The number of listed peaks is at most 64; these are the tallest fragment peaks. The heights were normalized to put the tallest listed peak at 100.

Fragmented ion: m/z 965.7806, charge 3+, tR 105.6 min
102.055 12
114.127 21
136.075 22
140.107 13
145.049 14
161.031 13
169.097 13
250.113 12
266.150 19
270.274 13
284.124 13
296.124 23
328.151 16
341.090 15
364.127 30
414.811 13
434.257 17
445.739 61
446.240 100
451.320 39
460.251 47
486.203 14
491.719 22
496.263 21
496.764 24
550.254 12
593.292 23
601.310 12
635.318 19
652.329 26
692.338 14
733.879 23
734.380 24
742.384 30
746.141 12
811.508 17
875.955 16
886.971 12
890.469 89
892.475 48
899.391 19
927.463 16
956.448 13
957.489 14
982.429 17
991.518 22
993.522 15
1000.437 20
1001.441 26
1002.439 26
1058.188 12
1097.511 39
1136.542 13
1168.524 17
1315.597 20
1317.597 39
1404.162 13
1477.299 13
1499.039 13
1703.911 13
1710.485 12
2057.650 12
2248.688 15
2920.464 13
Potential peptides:
1. [+304.2071]-ESMC[+57.0215]STPAFPVS[+79.9663]PETPY[+79.9663]VK[+304.2071], probability 0.98
PTMs: a TMTpro tag on the N-terminus, carbamidomethylation on C4, phosphorylation on S12, phosphorylation on Y17 and a TMTpro tag on K19
Molecular formula: C110[13C]14H195N23[15N]4O43P2S2
Explained intensity: 37%
Organism: Homo sapiens
Order taken from the database: S2-M3, C4-S5, P7-A8, P10-E14, P16-V18
Fragment annotation: y1 451.320, y4 890.469, y4++ 445.739, y5 991.518, y5++ 496.263, b1 434.257, b3 652.329, b5 899.391, b6 1000.437, b8 1168.524, b9 1315.597, b6-H2O 982.429, int PET 328.151, int PVS[+79.9663] 364.127, imm E 102.055, imm Y 136.075, y5++ M+1 496.764, b6 M+1 1001.441, b6 M+2 1002.439

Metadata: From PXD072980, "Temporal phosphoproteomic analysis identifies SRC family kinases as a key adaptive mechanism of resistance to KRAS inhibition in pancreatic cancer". Organism: Homo sapiens. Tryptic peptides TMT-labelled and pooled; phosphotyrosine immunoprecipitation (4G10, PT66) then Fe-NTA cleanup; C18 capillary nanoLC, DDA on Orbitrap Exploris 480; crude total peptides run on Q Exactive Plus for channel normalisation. Sample details: strain: SU.86.86; material: pancreatic cancer cells. Digestion was done with trypsin. Spectra were acquired by HCD fragmentation; the instrument was Orbitrap Exploris 480.